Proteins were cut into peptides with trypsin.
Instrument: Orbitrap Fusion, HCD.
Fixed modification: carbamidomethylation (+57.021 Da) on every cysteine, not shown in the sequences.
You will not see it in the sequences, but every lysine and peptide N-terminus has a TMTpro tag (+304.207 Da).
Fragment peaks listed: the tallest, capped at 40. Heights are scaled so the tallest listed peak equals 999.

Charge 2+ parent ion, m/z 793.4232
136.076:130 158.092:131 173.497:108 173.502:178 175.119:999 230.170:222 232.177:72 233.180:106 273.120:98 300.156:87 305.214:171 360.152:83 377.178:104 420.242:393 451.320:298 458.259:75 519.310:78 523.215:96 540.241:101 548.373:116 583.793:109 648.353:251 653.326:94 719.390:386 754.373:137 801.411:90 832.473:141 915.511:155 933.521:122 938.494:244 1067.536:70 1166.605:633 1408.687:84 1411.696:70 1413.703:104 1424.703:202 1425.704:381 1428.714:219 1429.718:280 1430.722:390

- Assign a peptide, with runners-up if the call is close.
  DVEALTLYSDR (secure)

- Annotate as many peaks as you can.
  y1	175.119
y10	1166.605
b1	420.242
b4	719.390
b3	648.353
y8	938.494
whole tag	305.214
b6-18	915.511
b5	832.473
y6	754.373
y1-17	158.092
imm(Y)	136.076
b6	933.521
y3	377.178
y4	540.241
y2-17	273.120
y4-17	523.215
y5	653.326
internal-VEA	300.156
y3-17	360.152
b2	519.310
y9	1067.536

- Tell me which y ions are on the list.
  y1, y3, y4, y5, y6, y8, y9 and y10.